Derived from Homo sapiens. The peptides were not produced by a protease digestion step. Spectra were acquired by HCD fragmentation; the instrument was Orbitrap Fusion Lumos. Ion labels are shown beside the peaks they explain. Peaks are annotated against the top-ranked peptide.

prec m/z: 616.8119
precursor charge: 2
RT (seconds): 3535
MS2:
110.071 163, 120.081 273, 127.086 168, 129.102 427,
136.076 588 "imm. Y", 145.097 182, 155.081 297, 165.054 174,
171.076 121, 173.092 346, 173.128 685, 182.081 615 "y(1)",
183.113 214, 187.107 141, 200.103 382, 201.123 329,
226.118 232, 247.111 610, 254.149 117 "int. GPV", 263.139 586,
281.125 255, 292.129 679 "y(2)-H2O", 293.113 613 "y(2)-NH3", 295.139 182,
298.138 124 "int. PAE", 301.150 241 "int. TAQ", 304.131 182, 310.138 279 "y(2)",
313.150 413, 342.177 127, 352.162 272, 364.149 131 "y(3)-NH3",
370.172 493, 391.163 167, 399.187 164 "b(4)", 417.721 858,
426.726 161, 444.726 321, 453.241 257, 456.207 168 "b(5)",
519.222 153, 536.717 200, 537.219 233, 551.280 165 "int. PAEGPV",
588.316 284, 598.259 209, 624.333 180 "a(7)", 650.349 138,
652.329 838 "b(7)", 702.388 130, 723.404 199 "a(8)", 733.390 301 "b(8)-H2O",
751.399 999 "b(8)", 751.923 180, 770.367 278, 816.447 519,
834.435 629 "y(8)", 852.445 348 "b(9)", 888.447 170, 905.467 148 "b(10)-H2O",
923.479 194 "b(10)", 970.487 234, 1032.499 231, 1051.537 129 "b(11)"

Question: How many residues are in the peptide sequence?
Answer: Its length is 12 residues.

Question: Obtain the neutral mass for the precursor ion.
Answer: By the relation M = (m/z − 1.00728) × 2, M is 1231.609 Da.

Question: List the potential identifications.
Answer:
  TPAEGPVVTAQY - high, 98%

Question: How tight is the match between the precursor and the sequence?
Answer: From the calculated m/z, 616.8115, an error of +0.6 ppm follows.

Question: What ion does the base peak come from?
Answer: The annotation at m/z 751.399 is b(8), which stands for the first 8 residues (TPAEGPVV), charge 1+.